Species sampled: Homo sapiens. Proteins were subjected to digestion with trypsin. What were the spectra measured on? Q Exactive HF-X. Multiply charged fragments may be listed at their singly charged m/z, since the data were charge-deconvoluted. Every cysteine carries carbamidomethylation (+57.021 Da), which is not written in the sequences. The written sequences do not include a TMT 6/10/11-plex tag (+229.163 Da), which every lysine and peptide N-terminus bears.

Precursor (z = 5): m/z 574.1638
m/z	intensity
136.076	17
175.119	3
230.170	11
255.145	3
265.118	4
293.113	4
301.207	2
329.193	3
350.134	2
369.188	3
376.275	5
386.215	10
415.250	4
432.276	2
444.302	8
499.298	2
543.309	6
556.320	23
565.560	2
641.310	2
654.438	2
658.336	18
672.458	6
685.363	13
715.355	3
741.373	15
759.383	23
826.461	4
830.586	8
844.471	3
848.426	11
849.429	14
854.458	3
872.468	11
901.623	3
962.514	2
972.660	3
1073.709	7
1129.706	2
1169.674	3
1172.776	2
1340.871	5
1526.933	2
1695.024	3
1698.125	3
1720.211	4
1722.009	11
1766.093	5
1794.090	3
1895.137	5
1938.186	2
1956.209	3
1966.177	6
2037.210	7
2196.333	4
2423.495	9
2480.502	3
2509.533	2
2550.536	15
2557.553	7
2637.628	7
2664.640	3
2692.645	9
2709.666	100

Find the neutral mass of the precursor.
Using (m/z − 1.00728) × 5, the mass is 2865.783 Da.

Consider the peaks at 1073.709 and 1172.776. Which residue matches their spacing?
The gap comes to 99.067. The residue that fits is valine (V), residue mass 99.068.

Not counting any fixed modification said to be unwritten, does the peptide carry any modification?
Modifications to report: none.

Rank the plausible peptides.
TIPITREEKPAVTAAPKK (prob. 0.99)

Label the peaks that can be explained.
376.275: y1; 830.586: y3; 901.623: y4; 972.660: y5; 1073.709: y6; 1172.776: y7; 1340.871: y9; 1698.125: y10; 1956.209: y12; 2423.495: y16; 444.302: b2; 654.438: b4; 1169.674: b8; 1526.933: b9; 1695.024: b11; 1794.090: b12; 1895.137: b13; 1966.177: b14; 2037.210: b15; 1938.186: y12-H2O; 2196.333: y14-NH3; 1766.093: a12; 230.170: whole tag